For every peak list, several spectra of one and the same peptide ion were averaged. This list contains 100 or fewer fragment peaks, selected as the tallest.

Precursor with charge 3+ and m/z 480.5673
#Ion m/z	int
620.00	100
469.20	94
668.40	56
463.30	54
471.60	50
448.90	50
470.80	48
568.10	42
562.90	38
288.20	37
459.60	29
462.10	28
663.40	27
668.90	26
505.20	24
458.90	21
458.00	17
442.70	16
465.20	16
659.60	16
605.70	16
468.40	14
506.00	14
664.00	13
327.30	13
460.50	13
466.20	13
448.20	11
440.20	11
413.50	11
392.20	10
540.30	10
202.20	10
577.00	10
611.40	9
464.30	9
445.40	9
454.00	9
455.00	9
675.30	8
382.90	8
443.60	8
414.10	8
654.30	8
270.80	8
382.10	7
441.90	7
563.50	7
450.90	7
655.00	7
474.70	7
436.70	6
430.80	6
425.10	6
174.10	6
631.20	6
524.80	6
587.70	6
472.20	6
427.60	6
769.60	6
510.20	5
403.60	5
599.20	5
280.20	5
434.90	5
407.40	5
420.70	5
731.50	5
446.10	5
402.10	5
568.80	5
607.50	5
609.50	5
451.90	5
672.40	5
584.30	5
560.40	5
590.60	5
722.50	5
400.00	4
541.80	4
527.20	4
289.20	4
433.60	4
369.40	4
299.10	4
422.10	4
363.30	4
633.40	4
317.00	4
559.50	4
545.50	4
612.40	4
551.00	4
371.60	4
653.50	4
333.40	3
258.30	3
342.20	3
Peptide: NSNDLNEIHDLR
Confidence in the match: near certain, 99%
Runners-up: none
Calculated monoisotopic mass: 1438.6801 Da | Taxon: Schizosaccharomyces pombe
Peak assignments: 202.20 b(2) or y(3) 2+ | 288.20 y(2) | 327.30 y(5) 2+ | 392.20 y(6) 2+ | 448.90 y(7) 2+ | 505.20 y(8) 2+ | 540.30 y(4) | 562.90 y(9) 2+ | 577.00 b(10) 2+ | 620.00 y(10) 2+ | 653.50 y(5) | 663.40 y(11) 2+

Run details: organism=Schizosaccharomyces pombe. MS/MS fragmentation: CID. Fragment masses are of low resolution, good to about 0.5 m/z.